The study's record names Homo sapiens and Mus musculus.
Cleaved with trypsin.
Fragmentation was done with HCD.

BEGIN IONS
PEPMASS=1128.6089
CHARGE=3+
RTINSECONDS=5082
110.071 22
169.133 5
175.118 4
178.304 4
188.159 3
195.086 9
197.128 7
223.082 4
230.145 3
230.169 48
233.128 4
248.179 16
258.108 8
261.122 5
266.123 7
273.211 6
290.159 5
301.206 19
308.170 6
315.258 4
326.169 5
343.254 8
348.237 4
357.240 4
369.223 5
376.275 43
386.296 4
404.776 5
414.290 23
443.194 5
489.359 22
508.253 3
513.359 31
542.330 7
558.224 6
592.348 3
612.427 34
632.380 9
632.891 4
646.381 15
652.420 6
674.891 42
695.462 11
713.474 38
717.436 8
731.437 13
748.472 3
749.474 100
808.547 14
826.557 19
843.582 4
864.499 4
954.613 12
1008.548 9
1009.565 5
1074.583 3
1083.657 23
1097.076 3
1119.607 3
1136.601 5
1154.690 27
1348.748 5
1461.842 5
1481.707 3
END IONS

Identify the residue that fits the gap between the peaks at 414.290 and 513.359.
Gap 99.069: valine (V), residue mass 99.068.

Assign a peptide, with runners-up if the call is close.
  (tmt)-ALVVTIQEAHGLPVMDDQTQGSDPYIK(tmt), fairly high

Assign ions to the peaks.
110.071  imm(H)
169.133  internal-PV-28
195.086  internal-HG
197.128  internal-PV
230.169  intact tag
233.128  internal-PY-28
258.108  internal-QE
261.122  internal-PY
266.123  internal-AHG
273.211  a(1)
301.206  b(1)
308.170  internal-HGL
376.275  y(1)
386.296  a(2)
414.290  b(2)
443.194  internal-PVMD
489.359  y(2)
513.359  b(3)
558.224  internal-PVMDD
612.427  b(4)
646.381  b(10)(2+)
652.420  y(3)
674.891  b(11)(2+)
695.462  b(5)-18
713.474  b(5)
731.437  b(12)(2+)
749.474  y(4)
808.547  b(6)-18
826.557  b(6)
864.499  y(5)
954.613  b(7)
1008.548  y(7)
1083.657  b(8)
1136.601  y(8)
1154.690  b(9)

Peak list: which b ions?
b1, b2, b3, b4, b5, b6, b7, b8, b9, b10, b11 and b12.

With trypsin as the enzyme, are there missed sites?
Missed sites: 0.

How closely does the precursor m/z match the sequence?
The calculated value is m/z 1128.6022, and the resulting error is +5.9 ppm.

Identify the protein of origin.
Synaptotagmin-11 (SYT11, Q9BT88, Homo sapiens), residues 173 to 199; the same sequence is also encoded elsewhere (other genes: 1).